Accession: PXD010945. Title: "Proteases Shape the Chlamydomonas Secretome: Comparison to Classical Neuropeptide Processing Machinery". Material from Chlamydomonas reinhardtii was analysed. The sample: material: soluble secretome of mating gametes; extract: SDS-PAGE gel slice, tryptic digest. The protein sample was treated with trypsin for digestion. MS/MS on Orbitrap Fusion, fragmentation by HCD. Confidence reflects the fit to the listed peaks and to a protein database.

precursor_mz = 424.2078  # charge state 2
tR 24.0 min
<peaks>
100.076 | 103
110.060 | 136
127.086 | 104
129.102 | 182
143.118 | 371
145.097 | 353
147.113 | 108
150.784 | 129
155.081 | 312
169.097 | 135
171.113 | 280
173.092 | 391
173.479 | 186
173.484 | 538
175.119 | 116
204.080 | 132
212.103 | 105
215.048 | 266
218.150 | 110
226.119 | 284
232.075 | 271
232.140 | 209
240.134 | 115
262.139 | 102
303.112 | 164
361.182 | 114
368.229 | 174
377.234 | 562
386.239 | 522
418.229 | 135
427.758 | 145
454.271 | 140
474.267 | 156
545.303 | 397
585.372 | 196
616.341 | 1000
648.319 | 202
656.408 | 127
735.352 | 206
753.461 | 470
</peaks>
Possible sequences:
#1 AC[+57.0215]AALEGR (0.99)
PTMs: carbamidomethylation on C2; Calculated monoisotopic mass: 846.4018 Da; Source protein: Mg-protoporphyrin IX chelatase (CHLRE_05g242000v5, A8I531); Protein positions: 371-378; Order taken from the database: A1-C2
What each peak is: y6 (616.34), y5 (545.30), b2 (232.08), y2 (232.14), b3 (303.11), y4 (474.27), a2 (204.08), y1 (175.12), y3 (361.18)